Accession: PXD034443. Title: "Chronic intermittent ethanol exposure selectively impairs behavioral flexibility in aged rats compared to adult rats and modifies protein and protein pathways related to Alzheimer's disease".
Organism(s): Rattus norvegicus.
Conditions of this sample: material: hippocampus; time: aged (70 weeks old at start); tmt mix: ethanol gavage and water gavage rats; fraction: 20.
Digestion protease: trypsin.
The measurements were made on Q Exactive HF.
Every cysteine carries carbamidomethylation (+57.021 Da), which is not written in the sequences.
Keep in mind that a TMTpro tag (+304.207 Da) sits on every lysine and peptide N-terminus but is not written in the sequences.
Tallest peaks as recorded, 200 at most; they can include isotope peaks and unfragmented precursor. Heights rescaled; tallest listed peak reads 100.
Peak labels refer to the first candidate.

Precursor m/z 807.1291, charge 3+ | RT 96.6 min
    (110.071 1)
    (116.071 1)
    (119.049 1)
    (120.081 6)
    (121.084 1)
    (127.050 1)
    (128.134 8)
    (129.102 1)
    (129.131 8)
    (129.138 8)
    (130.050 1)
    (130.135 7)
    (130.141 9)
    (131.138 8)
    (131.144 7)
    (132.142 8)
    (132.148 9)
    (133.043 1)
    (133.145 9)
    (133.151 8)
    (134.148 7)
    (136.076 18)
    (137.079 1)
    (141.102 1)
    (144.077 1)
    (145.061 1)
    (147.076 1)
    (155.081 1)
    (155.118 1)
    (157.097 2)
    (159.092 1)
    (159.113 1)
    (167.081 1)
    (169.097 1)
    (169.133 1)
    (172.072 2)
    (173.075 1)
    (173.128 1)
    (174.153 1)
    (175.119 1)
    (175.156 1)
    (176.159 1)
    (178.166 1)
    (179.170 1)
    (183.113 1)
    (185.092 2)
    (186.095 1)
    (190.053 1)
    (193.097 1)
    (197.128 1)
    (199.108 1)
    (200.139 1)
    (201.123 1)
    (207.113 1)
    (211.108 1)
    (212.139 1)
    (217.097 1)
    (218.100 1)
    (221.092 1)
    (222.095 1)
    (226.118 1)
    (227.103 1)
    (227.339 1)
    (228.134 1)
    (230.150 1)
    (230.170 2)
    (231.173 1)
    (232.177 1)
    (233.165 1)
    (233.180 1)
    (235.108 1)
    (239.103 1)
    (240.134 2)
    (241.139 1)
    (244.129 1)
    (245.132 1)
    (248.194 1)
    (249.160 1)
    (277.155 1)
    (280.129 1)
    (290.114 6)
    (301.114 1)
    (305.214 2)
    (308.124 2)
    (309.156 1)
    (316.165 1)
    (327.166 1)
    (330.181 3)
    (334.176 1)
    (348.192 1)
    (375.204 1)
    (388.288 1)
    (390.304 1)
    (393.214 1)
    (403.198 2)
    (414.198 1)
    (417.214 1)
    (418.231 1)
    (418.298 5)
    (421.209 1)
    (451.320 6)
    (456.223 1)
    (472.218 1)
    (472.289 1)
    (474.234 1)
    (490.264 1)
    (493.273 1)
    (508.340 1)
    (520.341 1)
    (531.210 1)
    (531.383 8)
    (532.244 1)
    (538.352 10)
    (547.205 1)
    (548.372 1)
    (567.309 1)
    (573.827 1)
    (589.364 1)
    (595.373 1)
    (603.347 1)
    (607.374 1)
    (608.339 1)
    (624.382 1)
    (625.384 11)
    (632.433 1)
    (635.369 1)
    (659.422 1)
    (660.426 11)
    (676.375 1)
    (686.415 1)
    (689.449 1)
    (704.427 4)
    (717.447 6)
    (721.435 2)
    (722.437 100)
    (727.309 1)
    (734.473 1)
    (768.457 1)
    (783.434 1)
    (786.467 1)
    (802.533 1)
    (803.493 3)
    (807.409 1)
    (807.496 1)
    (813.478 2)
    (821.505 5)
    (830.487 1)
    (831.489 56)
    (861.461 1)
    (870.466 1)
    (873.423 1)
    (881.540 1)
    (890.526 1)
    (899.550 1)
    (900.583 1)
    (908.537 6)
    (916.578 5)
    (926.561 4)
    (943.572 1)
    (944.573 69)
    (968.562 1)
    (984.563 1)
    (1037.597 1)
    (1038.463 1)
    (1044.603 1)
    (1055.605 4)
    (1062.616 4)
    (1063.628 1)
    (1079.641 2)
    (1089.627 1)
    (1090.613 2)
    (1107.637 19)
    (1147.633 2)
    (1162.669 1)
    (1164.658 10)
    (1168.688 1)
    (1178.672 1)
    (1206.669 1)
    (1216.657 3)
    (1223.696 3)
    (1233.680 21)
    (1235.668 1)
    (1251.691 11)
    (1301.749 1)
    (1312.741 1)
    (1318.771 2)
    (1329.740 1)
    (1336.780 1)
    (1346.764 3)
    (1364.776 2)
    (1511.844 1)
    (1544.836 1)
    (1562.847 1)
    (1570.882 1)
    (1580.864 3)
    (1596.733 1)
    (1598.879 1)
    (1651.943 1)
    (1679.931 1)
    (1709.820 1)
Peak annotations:
120.081 imm F
121.084 imm F 13C
127.050 internal-GS-H2O
128.134 reporter ion
129.131 reporter ion
129.138 reporter ion
130.135 reporter ion
130.141 reporter ion
131.138 reporter ion
131.144 reporter ion
132.142 reporter ion
132.148 reporter ion
133.145 reporter ion
133.151 reporter ion
134.148 reporter ion
136.076 imm Y
137.079 imm Y 13C
144.077 internal-GN-CO
145.061 internal-GS
157.097 internal-PS-CO
167.081 internal-PS-H2O
169.133 internal-VP-CO
172.072 internal-GN
173.075 internal-GN 13C
173.128 internal-SL-CO
183.113 internal-SL-H2O
185.092 internal-PS
186.095 internal-PS 13C
193.097 internal-YG-CO
197.128 internal-VP
200.139 internal-NL-CO
201.123 internal-SL
207.113 internal-FS-CO
217.097 internal-FS-H2O
218.100 internal-FS-H2O 13C
221.092 internal-YG
222.095 internal-YG 13C
228.134 internal-NL
235.108 internal-FS
249.160 internal-LY-CO
277.155 internal-LY
290.114 internal-YGS-H2O
301.114 internal-EGN
305.214 cleaved tag
308.124 internal-YGS
330.181 internal-SLF-H2O
334.176 internal-LYG
348.192 internal-SLF
390.304 a1
414.198 internal-LEGN
418.298 b1
421.209 internal-LYGS
451.320 y1
520.341 y2-H2O
531.383 b2
538.352 y2
607.374 y3-H2O
625.384 y3
632.433 a3
660.426 b3
689.449 a4
704.427 y4-H2O
717.447 b4
722.437 y4
803.493 y5-H2O
813.478 b5-H2O
821.505 y5
831.489 b5
890.526 y6-H2O
908.537 y6
916.578 a6
926.561 b6-H2O
944.573 b6
1037.597 y7-H2O
1055.605 y7
1079.641 a7
1089.627 b7-H2O
1090.613 b7-NH3
1107.637 b7
1147.633 b8-NH3
1164.658 b8
1168.688 y8
1223.696 a9
1233.680 b9-H2O
1251.691 b9
1312.741 y10
1336.780 a10
1346.764 b10-H2O
1364.776 b10
1511.844 b11
1570.882 y12-H2O
1580.864 b12-H2O
1598.879 b12
1679.931 b13-H2O
Match: LLEGNLYGSLFSVPSSK
Estimated probability: 0.99
Molecular formula: C99[13C]14H181N21[15N]4O32
Theoretical neutral mass: 2418.3656 Da
Error: -0.0 ppm
Backbone bonds with an ion: 16 of 16
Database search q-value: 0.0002
Source protein: Glutamate receptor ionotropic, NMDA 2A (Grin2a, Q00959)
Location: 1319-1335
Protein's organism: Rattus norvegicus
Precursor neutral mass: 2418.365 Da
Order not fixed by the main ion series: none